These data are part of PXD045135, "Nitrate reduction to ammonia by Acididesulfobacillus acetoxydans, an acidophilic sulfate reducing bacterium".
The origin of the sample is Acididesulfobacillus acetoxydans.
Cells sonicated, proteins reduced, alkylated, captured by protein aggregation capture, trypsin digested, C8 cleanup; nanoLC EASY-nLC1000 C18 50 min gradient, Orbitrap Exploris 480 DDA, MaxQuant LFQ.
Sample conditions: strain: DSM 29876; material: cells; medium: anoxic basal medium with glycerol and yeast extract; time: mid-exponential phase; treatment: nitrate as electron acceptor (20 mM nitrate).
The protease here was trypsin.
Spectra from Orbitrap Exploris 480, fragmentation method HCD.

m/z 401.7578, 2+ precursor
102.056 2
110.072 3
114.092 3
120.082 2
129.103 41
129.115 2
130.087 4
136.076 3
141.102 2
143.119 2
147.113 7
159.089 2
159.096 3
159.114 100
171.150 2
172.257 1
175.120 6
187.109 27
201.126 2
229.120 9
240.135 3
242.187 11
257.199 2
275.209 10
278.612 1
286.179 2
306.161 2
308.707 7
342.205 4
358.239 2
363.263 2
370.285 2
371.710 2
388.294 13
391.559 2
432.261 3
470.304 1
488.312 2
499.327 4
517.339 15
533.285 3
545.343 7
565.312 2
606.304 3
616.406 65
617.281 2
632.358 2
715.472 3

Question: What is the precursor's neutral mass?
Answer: The value is 801.501 Da, the product of (m/z − 1.00728) and 2.

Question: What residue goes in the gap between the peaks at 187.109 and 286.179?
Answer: Delta = 99.070; match: valine (V) (residue mass 99.068).

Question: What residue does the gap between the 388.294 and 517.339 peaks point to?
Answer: That is a gap of 129.045, so it matches glutamate (E) (residue mass 129.043).

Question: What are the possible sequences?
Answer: SVVELKK 0.99

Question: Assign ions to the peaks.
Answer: 147.113 [y1] | 275.209 [y2] | 388.294 [y3] | 517.339 [y4] | 616.406 [y5] | 308.707 [y5++] | 715.472 [y6] | 358.239 [y6++] | 187.109 [b2] | 286.179 [b3] | 129.103 [y1-H2O] | 130.087 [y1-NH3] | 257.199 [y2-H2O] | 370.285 [y3-H2O] | 499.327 [y4-H2O] | 159.114 [a2] | 201.126 [internal-VE-CO] | 229.120 [internal-VE] | 242.187 [internal-LK] | 342.205 [internal-VEL] | 102.056 [imm. E]